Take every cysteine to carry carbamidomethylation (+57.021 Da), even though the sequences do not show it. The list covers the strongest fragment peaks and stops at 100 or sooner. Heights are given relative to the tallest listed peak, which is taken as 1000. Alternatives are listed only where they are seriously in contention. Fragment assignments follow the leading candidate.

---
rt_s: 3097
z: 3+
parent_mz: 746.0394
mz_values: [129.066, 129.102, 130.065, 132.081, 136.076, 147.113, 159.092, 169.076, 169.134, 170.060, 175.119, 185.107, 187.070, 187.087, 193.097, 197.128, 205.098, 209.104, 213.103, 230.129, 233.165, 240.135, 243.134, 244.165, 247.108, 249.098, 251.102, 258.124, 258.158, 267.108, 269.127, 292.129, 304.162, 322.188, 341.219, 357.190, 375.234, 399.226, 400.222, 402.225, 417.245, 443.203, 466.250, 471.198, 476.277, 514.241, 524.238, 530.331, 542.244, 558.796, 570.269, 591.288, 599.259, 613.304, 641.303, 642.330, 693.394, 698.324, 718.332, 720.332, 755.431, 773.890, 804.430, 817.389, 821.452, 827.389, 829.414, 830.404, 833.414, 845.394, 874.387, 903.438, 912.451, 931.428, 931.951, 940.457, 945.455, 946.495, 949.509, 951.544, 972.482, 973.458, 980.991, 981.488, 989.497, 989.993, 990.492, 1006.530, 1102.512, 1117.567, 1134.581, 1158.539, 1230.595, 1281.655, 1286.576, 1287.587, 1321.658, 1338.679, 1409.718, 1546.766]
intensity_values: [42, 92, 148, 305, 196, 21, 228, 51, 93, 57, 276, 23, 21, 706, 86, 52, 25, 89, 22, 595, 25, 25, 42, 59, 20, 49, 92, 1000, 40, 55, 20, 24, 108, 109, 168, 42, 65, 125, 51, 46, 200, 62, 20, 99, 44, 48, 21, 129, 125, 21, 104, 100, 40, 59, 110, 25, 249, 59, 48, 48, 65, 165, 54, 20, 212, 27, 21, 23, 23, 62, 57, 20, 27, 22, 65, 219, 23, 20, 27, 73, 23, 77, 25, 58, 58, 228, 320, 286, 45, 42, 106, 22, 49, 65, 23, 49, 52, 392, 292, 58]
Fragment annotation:
y1+ 175.119
y2+ 304.162
y3+ 417.245
y4+ 530.331
y5+ 693.394
y6+ 821.452
y7+ 949.509
y8+ 1006.530
y9+ 1134.581
y10+ 1281.655
y11+ 1338.679
y12+ 1409.718
y13+ 1546.766
y13++ 773.890
y16++ 940.457
y17++ 989.993
b2+ 258.124
b3+ 357.190
b7+ 827.389
b10+ 1102.512
b12+ 1287.587
y3-NH3+ 400.222
y6-NH3+ 804.430
y6-H2O++ 402.225
y7-H2O++ 466.250
y8-NH3+ 989.497
y9-NH3+ 1117.567
y9-H2O++ 558.796
y11-NH3+ 1321.658
y14-H2O++ 829.414
y15-NH3++ 903.438
y16-NH3++ 931.951
y17-H2O++ 980.991
y17-NH3++ 981.488
a2+ 230.129
internal AG 129.066
internal GF 205.098
internal HA 209.104
internal LE 243.134
internal EH-H2O 249.098
internal EH 267.108
internal QY 292.129
internal GFEH 471.198
immonium Y 136.076
immonium W 159.092
y17++ isotope 990.492
Candidates:
#1 AWVGFEHAGFQGQQYILER (near certain)
Mods: none
Calculated monoisotopic mass: 2235.0861 Da
Mass error: +4.6 ppm
Share of listed intensity explained: 62%
Termini: one end was not made by the enzyme
Order taken from the database: A1-W2, G4-E6

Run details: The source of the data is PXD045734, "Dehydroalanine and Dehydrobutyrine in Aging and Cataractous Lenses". The sample material stems from Homo sapiens. Digestion of the proteins employed trypsin. Recorded with HCD fragmentation (instrument: Q Exactive).